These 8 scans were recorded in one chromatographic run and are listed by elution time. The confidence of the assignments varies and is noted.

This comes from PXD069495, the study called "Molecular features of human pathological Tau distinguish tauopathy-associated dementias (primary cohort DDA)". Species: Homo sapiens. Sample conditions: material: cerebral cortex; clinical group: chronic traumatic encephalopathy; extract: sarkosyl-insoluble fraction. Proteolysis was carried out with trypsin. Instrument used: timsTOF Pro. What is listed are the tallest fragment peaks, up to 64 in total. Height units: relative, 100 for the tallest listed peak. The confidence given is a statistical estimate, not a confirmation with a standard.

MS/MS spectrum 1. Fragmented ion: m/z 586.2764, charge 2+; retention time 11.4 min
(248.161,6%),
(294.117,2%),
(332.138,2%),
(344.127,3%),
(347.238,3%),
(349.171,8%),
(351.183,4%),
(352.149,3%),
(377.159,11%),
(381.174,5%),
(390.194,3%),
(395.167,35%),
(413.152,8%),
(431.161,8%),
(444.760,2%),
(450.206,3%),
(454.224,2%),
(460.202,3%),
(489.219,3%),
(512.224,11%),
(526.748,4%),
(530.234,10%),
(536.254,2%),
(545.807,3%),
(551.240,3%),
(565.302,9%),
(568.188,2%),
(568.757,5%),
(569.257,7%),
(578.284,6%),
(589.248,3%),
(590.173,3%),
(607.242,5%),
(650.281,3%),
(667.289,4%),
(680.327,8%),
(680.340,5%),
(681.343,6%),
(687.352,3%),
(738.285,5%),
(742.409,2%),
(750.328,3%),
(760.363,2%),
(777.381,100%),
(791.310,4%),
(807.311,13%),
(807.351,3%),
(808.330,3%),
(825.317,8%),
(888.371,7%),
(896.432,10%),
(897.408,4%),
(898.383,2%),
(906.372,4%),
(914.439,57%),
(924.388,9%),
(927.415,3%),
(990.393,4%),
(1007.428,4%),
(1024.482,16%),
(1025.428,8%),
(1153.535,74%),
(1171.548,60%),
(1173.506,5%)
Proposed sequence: EQHPDMSVTK (prob. 0.99)
Molecular formula: C48H78N14O18S; Observed mass: 1170.538 Da
Annotated peaks:
(248.161,6%) y2,
(294.117,2%) none,
(332.138,2%) none,
(344.127,3%) internal PDM,
(347.238,3%) none,
(349.171,8%) none,
(351.183,4%) none,
(352.149,3%) none,
(377.159,11%) b3-H2O,
(381.174,5%) none,
(390.194,3%) none,
(395.167,35%) b3,
(413.152,8%) none,
(431.161,8%) internal PDMS,
(444.760,2%) none,
(450.206,3%) none,
(454.224,2%) none,
(460.202,3%) none,
(489.219,3%) none,
(512.224,11%) none,
(526.748,4%) none,
(530.234,10%) none,
(536.254,2%) none,
(545.807,3%) none,
(551.240,3%) none,
(565.302,9%) y5,
(568.188,2%) none,
(568.757,5%) none,
(569.257,7%) none,
(578.284,6%) none,
(589.248,3%) none,
(590.173,3%) none,
(607.242,5%) b5,
(650.281,3%) none,
(667.289,4%) none,
(680.327,8%) y6,
(680.340,5%) none,
(681.343,6%) none,
(687.352,3%) none,
(738.285,5%) b6,
(742.409,2%) none,
(750.328,3%) none,
(760.363,2%) y7-NH3,
(777.381,100%) y7,
(791.310,4%) none,
(807.311,13%) b7-H2O,
(807.351,3%) none,
(808.330,3%) none,
(825.317,8%) b7,
(888.371,7%) none,
(896.432,10%) y8-H2O,
(897.408,4%) y8-NH3,
(898.383,2%) none,
(906.372,4%) b8-H2O,
(914.439,57%) y8,
(924.388,9%) b8,
(927.415,3%) none,
(990.393,4%) none,
(1007.428,4%) b9-H2O,
(1024.482,16%) y9-H2O,
(1025.428,8%) b9,
(1153.535,74%) none,
(1171.548,60%) none,
(1173.506,5%) none

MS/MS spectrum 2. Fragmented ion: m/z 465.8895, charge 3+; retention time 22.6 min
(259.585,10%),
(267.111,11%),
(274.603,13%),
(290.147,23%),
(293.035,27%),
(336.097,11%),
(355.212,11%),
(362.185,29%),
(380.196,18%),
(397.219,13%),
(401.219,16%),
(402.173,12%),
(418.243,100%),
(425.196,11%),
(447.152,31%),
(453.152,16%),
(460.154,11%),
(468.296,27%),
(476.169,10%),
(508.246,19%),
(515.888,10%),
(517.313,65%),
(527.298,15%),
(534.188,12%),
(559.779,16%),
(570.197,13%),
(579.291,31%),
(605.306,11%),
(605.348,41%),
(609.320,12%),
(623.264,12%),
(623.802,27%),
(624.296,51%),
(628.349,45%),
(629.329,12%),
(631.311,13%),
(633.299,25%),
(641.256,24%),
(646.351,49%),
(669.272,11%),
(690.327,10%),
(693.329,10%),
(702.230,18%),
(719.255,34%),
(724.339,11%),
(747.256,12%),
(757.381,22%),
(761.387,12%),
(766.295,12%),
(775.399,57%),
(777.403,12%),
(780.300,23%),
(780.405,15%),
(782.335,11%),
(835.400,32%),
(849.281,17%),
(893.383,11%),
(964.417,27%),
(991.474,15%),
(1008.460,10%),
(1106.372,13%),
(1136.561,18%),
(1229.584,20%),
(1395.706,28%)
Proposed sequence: MQEDLC(+71.04)HIAHK (prob. 0.90)
Molecular formula: C58H94N18O18S2; Observed mass: 1394.647 Da
Annotated peaks:
(259.585,10%) none,
(267.111,11%) none,
(274.603,13%) none,
(290.147,23%) none,
(293.035,27%) none,
(336.097,11%) none,
(355.212,11%) y3,
(362.185,29%) none,
(380.196,18%) none,
(397.219,13%) none,
(401.219,16%) none,
(402.173,12%) none,
(418.243,100%) none,
(425.196,11%) none,
(447.152,31%) none,
(453.152,16%) none,
(460.154,11%) none,
(468.296,27%) y4,
(476.169,10%) none,
(508.246,19%) none,
(515.888,10%) none,
(517.313,65%) none,
(527.298,15%) none,
(534.188,12%) none,
(559.779,16%) y9-H2O++,
(570.197,13%) none,
(579.291,31%) none,
(605.306,11%) none,
(605.348,41%) y5,
(609.320,12%) none,
(623.264,12%) none,
(623.802,27%) y10-H2O++,
(624.296,51%) y10-NH3++,
(628.349,45%) none,
(629.329,12%) none,
(631.311,13%) none,
(633.299,25%) none,
(641.256,24%) none,
(646.351,49%) none,
(669.272,11%) none,
(690.327,10%) none,
(693.329,10%) none,
(702.230,18%) none,
(719.255,34%) none,
(724.339,11%) none,
(747.256,12%) none,
(757.381,22%) none,
(761.387,12%) none,
(766.295,12%) none,
(775.399,57%) none,
(777.403,12%) none,
(780.300,23%) none,
(780.405,15%) none,
(782.335,11%) none,
(835.400,32%) none,
(849.281,17%) none,
(893.383,11%) none,
(964.417,27%) none,
(991.474,15%) none,
(1008.460,10%) none,
(1106.372,13%) none,
(1136.561,18%) y9,
(1229.584,20%) none,
(1395.706,28%) none

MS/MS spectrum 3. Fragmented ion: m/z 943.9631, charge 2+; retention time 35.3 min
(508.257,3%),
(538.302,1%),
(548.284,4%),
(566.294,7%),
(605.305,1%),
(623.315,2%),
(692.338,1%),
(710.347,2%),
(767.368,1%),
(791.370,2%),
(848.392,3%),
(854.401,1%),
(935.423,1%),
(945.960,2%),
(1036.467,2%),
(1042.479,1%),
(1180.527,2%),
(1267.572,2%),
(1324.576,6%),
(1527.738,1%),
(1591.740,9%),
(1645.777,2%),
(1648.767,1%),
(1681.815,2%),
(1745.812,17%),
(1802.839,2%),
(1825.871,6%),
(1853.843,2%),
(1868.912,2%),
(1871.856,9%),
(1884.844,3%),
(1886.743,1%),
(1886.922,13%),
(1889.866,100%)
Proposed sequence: LQHQTELENQLEYNK (prob. 0.60)
Observed mass: 1885.912 Da
Annotated peaks:
(508.257,3%) none,
(538.302,1%) none,
(548.284,4%) none,
(566.294,7%) none,
(605.305,1%) none,
(623.315,2%) none,
(692.338,1%) none,
(710.347,2%) none,
(767.368,1%) none,
(791.370,2%) none,
(848.392,3%) none,
(854.401,1%) none,
(935.423,1%) none,
(945.960,2%) none,
(1036.467,2%) none,
(1042.479,1%) none,
(1180.527,2%) none,
(1267.572,2%) none,
(1324.576,6%) none,
(1527.738,1%) none,
(1591.740,9%) none,
(1645.777,2%) y13,
(1648.767,1%) none,
(1681.815,2%) none,
(1745.812,17%) none,
(1802.839,2%) none,
(1825.871,6%) none,
(1853.843,2%) none,
(1868.912,2%) none,
(1871.856,9%) none,
(1884.844,3%) none,
(1886.743,1%) none,
(1886.922,13%) precursor,
(1889.866,100%) none

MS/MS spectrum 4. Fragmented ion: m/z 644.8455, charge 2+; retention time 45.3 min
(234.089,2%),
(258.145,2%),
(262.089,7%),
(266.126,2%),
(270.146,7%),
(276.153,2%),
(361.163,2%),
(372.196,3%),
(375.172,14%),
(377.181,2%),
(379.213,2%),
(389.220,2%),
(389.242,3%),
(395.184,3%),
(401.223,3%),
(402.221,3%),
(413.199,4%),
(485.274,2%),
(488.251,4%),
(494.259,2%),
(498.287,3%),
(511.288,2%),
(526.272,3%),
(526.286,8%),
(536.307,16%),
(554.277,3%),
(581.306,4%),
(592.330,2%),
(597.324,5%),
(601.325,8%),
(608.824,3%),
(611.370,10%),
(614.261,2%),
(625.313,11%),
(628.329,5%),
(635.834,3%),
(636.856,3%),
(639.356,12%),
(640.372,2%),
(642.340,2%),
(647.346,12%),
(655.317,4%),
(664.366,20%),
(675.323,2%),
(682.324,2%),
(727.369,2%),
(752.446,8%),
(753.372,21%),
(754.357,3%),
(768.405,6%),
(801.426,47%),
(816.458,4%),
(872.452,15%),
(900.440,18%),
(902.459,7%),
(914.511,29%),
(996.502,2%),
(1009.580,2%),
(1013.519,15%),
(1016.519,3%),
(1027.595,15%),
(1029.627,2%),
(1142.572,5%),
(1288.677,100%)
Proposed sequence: SC(+71.04)LLHQFIEK (prob. 0.99)
Molecular formula: C58H93N15O16S; Observed mass: 1287.676 Da
Annotated peaks:
(234.089,2%) a2,
(258.145,2%) y2-H2O,
(262.089,7%) b2,
(266.126,2%) internal HQ,
(270.146,7%) none,
(276.153,2%) y2,
(361.163,2%) none,
(372.196,3%) none,
(375.172,14%) b3,
(377.181,2%) none,
(379.213,2%) internal LHQ,
(389.220,2%) internal QFI,
(389.242,3%) y3,
(395.184,3%) none,
(401.223,3%) y6++,
(402.221,3%) none,
(413.199,4%) none,
(485.274,2%) none,
(488.251,4%) b4,
(494.259,2%) none,
(498.287,3%) none,
(511.288,2%) none,
(526.272,3%) none,
(526.286,8%) none,
(536.307,16%) y4,
(554.277,3%) none,
(581.306,4%) none,
(592.330,2%) none,
(597.324,5%) none,
(601.325,8%) y9++,
(608.824,3%) none,
(611.370,10%) none,
(614.261,2%) none,
(625.313,11%) b5,
(628.329,5%) none,
(635.834,3%) precursor-H2O++,
(636.856,3%) none,
(639.356,12%) none,
(640.372,2%) none,
(642.340,2%) none,
(647.346,12%) y5-NH3,
(655.317,4%) none,
(664.366,20%) y5,
(675.323,2%) none,
(682.324,2%) none,
(727.369,2%) none,
(752.446,8%) none,
(753.372,21%) b6,
(754.357,3%) none,
(768.405,6%) none,
(801.426,47%) y6,
(816.458,4%) none,
(872.452,15%) none,
(900.440,18%) b7,
(902.459,7%) none,
(914.511,29%) y7,
(996.502,2%) b8-NH3,
(1009.580,2%) y8-H2O,
(1013.519,15%) b8,
(1016.519,3%) none,
(1027.595,15%) y8,
(1029.627,2%) none,
(1142.572,5%) b9,
(1288.677,100%) precursor

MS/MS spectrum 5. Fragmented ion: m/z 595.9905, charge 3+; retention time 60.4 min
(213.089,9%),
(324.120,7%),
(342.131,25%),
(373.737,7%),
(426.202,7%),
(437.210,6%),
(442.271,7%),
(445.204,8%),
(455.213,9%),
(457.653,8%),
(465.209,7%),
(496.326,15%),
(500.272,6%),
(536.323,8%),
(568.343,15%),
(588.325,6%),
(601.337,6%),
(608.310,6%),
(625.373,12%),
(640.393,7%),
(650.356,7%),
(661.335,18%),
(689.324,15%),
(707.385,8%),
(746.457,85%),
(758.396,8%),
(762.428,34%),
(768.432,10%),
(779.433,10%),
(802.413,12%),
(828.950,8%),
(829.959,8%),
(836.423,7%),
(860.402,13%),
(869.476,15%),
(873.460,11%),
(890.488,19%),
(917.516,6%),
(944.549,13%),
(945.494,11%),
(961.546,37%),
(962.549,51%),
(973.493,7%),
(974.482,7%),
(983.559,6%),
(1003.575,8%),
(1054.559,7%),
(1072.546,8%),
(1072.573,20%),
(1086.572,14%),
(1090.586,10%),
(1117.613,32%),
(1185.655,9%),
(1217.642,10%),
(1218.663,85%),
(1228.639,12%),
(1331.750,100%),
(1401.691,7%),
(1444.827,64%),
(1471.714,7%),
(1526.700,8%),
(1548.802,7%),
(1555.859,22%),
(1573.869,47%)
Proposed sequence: (-17.03)-QTELIQKDMDITLVR (prob. 0.70)
Observed mass: 1784.950 Da
Annotated peaks:
(213.089,9%) b2,
(324.120,7%) b3-H2O,
(342.131,25%) b3,
(373.737,7%) none,
(426.202,7%) none,
(437.210,6%) b4-H2O,
(442.271,7%) none,
(445.204,8%) none,
(455.213,9%) b4,
(457.653,8%) none,
(465.209,7%) none,
(496.326,15%) none,
(500.272,6%) none,
(536.323,8%) none,
(568.343,15%) none,
(588.325,6%) none,
(601.337,6%) none,
(608.310,6%) none,
(625.373,12%) none,
(640.393,7%) none,
(650.356,7%) none,
(661.335,18%) none,
(689.324,15%) none,
(707.385,8%) none,
(746.457,85%) none,
(758.396,8%) none,
(762.428,34%) none,
(768.432,10%) none,
(779.433,10%) none,
(802.413,12%) none,
(828.950,8%) y14-H2O++,
(829.959,8%) none,
(836.423,7%) none,
(860.402,13%) none,
(869.476,15%) none,
(873.460,11%) none,
(890.488,19%) none,
(917.516,6%) none,
(944.549,13%) none,
(945.494,11%) none,
(961.546,37%) none,
(962.549,51%) none,
(973.493,7%) none,
(974.482,7%) none,
(983.559,6%) none,
(1003.575,8%) none,
(1054.559,7%) none,
(1072.546,8%) none,
(1072.573,20%) y9-H2O,
(1086.572,14%) none,
(1090.586,10%) y9,
(1117.613,32%) none,
(1185.655,9%) none,
(1217.642,10%) none,
(1218.663,85%) y10,
(1228.639,12%) none,
(1331.750,100%) y11,
(1401.691,7%) none,
(1444.827,64%) y12,
(1471.714,7%) none,
(1526.700,8%) none,
(1548.802,7%) none,
(1555.859,22%) y13-H2O,
(1573.869,47%) y13

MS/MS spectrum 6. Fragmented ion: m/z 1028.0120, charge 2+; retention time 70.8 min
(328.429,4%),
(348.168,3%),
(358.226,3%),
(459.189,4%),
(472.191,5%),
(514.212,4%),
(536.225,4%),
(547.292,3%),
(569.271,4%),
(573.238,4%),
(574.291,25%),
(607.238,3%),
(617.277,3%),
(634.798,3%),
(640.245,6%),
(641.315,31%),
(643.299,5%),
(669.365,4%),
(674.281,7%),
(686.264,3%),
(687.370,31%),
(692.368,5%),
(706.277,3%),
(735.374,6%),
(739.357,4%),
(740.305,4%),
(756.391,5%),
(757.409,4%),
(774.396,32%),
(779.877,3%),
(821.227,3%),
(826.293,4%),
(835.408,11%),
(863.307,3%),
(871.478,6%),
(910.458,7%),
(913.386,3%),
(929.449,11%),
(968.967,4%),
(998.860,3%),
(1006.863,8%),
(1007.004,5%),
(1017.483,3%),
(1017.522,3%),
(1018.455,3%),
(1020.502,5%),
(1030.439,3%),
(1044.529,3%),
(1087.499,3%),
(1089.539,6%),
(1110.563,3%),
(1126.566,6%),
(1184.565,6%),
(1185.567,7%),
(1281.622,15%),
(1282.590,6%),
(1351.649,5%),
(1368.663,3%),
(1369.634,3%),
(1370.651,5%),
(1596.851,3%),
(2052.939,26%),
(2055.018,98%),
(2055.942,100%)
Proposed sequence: SPFEIISPPASPPEM(+15.99)VGQR (prob. 0.90)
Molecular formula: C91H143N23O29S; Observed mass: 2054.009 Da
Annotated peaks:
(328.429,4%) none,
(348.168,3%) none,
(358.226,3%) none,
(459.189,4%) none,
(472.191,5%) none,
(514.212,4%) none,
(536.225,4%) none,
(547.292,3%) none,
(569.271,4%) none,
(573.238,4%) none,
(574.291,25%) b5,
(607.238,3%) none,
(617.277,3%) none,
(634.798,3%) none,
(640.245,6%) none,
(641.315,31%) y12++,
(643.299,5%) none,
(669.365,4%) b6-H2O,
(674.281,7%) none,
(686.264,3%) none,
(687.370,31%) b6,
(692.368,5%) none,
(706.277,3%) none,
(735.374,6%) none,
(739.357,4%) none,
(740.305,4%) none,
(756.391,5%) b7-H2O,
(757.409,4%) none,
(774.396,32%) b7,
(779.877,3%) none,
(821.227,3%) none,
(826.293,4%) none,
(835.408,11%) none,
(863.307,3%) none,
(871.478,6%) none,
(910.458,7%) none,
(913.386,3%) none,
(929.449,11%) y8,
(968.967,4%) none,
(998.860,3%) none,
(1006.863,8%) none,
(1007.004,5%) none,
(1017.483,3%) none,
(1017.522,3%) none,
(1018.455,3%) none,
(1020.502,5%) none,
(1030.439,3%) none,
(1044.529,3%) none,
(1087.499,3%) y10,
(1089.539,6%) none,
(1110.563,3%) none,
(1126.566,6%) b11,
(1184.565,6%) y11,
(1185.567,7%) y11 isotope,
(1281.622,15%) y12,
(1282.590,6%) none,
(1351.649,5%) y13-NH3,
(1368.663,3%) y13,
(1369.634,3%) none,
(1370.651,5%) none,
(1596.851,3%) none,
(2052.939,26%) none,
(2055.018,98%) precursor,
(2055.942,100%) none

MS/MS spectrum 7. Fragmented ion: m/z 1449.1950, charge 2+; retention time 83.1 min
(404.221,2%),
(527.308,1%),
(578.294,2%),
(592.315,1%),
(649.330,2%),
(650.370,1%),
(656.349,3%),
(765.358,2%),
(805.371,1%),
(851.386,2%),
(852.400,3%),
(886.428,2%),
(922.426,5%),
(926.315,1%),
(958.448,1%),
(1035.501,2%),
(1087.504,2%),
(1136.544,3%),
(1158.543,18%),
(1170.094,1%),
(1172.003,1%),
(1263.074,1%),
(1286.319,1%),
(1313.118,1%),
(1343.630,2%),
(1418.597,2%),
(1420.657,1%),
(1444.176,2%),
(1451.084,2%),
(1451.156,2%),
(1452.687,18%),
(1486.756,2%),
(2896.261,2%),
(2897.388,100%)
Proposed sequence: LVWQESSQEAPFM(+15.99)VITLASDASSQTR (prob. 0.90)
Molecular formula: C125H197N33O44S; Observed mass: 2896.375 Da
Annotated peaks:
(404.221,2%) y3,
(527.308,1%) b4,
(578.294,2%) y5,
(592.315,1%) none,
(649.330,2%) y6,
(650.370,1%) none,
(656.349,3%) b5,
(765.358,2%) none,
(805.371,1%) none,
(851.386,2%) y8,
(852.400,3%) none,
(886.428,2%) none,
(922.426,5%) y9,
(926.315,1%) none,
(958.448,1%) b8,
(1035.501,2%) y10,
(1087.504,2%) b9,
(1136.544,3%) y11,
(1158.543,18%) b10,
(1170.094,1%) none,
(1172.003,1%) none,
(1263.074,1%) none,
(1286.319,1%) none,
(1313.118,1%) none,
(1343.630,2%) none,
(1418.597,2%) none,
(1420.657,1%) none,
(1444.176,2%) none,
(1451.084,2%) none,
(1451.156,2%) none,
(1452.687,18%) none,
(1486.756,2%) none,
(2896.261,2%) none,
(2897.388,100%) precursor

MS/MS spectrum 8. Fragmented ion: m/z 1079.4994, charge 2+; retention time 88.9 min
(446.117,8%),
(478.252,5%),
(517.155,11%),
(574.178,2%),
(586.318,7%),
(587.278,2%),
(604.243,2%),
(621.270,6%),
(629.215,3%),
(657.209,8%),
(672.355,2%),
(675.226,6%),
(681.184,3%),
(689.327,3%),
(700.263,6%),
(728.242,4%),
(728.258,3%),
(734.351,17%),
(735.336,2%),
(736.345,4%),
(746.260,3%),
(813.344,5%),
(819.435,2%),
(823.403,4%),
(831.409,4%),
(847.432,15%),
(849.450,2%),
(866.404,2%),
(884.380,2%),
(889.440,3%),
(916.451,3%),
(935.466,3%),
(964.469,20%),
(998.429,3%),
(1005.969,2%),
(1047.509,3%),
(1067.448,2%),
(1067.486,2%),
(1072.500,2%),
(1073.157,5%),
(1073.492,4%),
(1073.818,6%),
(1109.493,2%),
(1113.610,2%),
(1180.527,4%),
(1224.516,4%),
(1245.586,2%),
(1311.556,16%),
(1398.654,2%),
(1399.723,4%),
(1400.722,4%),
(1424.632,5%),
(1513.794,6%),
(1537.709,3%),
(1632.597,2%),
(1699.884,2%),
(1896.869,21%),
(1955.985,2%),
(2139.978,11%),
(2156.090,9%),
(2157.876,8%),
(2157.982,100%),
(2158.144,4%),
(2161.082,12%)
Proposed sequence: FNPFDLISDSEASQEETTK (prob. 0.90)
Molecular formula: C93H140N22O37; Observed mass: 2156.984 Da
Annotated peaks:
(446.117,8%) none,
(478.252,5%) y4,
(517.155,11%) none,
(574.178,2%) none,
(586.318,7%) none,
(587.278,2%) none,
(604.243,2%) b5-NH3,
(621.270,6%) b5,
(629.215,3%) none,
(657.209,8%) none,
(672.355,2%) none,
(675.226,6%) none,
(681.184,3%) none,
(689.327,3%) none,
(700.263,6%) none,
(728.242,4%) none,
(728.258,3%) none,
(734.351,17%) b6,
(735.336,2%) none,
(736.345,4%) none,
(746.260,3%) none,
(813.344,5%) none,
(819.435,2%) a7,
(823.403,4%) none,
(831.409,4%) none,
(847.432,15%) b7,
(849.450,2%) none,
(866.404,2%) none,
(884.380,2%) none,
(889.440,3%) none,
(916.451,3%) b8-H2O,
(935.466,3%) none,
(964.469,20%) none,
(998.429,3%) none,
(1005.969,2%) y18++,
(1047.509,3%) none,
(1067.448,2%) none,
(1067.486,2%) none,
(1072.500,2%) none,
(1073.157,5%) none,
(1073.492,4%) none,
(1073.818,6%) none,
(1109.493,2%) y10,
(1113.610,2%) none,
(1180.527,4%) none,
(1224.516,4%) y11,
(1245.586,2%) none,
(1311.556,16%) y12,
(1398.654,2%) none,
(1399.723,4%) none,
(1400.722,4%) none,
(1424.632,5%) y13,
(1513.794,6%) none,
(1537.709,3%) y14,
(1632.597,2%) none,
(1699.884,2%) none,
(1896.869,21%) y17,
(1955.985,2%) none,
(2139.978,11%) none,
(2156.090,9%) none,
(2157.876,8%) none,
(2157.982,100%) precursor,
(2158.144,4%) none,
(2161.082,12%) none